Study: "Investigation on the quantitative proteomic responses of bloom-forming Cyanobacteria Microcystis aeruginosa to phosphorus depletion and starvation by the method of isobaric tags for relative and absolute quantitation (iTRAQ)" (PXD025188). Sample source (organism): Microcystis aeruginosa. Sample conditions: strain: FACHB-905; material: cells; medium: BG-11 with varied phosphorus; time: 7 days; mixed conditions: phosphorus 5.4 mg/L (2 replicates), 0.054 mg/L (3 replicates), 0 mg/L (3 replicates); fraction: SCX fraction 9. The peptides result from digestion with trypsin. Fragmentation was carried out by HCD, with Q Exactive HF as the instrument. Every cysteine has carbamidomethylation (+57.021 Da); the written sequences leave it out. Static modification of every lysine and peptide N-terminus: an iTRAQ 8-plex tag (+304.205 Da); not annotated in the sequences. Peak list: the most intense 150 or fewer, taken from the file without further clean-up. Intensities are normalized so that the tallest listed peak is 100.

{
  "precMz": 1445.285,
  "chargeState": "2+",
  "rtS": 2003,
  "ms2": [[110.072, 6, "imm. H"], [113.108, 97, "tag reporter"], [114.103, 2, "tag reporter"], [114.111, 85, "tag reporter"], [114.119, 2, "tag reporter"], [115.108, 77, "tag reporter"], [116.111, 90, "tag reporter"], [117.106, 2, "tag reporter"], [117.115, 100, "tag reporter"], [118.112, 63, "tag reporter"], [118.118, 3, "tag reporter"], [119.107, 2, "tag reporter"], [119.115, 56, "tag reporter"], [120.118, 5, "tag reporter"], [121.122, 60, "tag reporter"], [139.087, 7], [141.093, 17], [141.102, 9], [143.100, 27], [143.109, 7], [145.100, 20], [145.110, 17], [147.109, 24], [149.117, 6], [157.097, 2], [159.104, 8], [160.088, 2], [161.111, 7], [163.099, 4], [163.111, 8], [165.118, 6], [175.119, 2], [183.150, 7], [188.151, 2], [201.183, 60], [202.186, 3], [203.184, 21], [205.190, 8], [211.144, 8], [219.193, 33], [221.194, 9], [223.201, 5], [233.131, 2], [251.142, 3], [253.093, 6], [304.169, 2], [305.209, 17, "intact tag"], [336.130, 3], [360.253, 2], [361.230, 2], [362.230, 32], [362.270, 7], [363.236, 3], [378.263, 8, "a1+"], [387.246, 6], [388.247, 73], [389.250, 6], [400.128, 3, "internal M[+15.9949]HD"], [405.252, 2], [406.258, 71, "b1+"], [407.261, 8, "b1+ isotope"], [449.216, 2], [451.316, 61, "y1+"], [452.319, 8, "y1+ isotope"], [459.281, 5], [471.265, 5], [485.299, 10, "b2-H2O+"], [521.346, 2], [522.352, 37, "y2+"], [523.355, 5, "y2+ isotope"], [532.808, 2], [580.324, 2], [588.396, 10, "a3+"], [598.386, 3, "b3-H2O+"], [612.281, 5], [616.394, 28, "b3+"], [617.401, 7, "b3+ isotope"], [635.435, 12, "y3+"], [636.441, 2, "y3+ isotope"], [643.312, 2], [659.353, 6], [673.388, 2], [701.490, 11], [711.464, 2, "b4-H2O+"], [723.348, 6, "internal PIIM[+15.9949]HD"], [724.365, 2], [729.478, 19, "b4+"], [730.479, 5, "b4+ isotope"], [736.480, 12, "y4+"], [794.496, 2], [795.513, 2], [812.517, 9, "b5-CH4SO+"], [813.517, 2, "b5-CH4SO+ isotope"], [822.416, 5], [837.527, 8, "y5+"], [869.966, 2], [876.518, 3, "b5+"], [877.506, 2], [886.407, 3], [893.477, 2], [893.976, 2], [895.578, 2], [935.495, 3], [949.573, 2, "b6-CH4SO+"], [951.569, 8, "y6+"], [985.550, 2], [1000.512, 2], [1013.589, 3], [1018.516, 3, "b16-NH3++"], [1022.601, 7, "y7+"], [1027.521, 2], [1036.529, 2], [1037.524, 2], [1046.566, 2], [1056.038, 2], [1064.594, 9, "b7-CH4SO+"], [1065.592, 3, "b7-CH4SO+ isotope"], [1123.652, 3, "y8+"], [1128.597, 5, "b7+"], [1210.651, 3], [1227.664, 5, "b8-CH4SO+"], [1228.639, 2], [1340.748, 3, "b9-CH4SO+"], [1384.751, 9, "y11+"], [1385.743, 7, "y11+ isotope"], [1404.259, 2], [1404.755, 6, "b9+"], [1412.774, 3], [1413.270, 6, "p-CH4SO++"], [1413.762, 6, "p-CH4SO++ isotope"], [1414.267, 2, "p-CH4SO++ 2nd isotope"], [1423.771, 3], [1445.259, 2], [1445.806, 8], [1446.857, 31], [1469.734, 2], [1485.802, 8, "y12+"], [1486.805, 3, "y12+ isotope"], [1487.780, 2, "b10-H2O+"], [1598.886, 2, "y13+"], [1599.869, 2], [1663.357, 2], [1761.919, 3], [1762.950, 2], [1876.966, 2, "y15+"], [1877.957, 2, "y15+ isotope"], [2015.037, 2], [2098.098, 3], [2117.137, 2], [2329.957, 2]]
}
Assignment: TPIIM[+15.9949]HDYLTGGFTANTTLAK
Confidence: 0.99
Modified residues: oxidation on M5
Calculated monoisotopic mass: 2888.5567 Da
Matched intensity: 63%
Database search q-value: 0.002
Protein match: Ribulose bisphosphate carboxylase large chain (cbbL, B0JVL8)
Protein positions: 258-278
Taxon: Microcystis aeruginosa
Order not shown by the fragments: P2-I3, G11-F13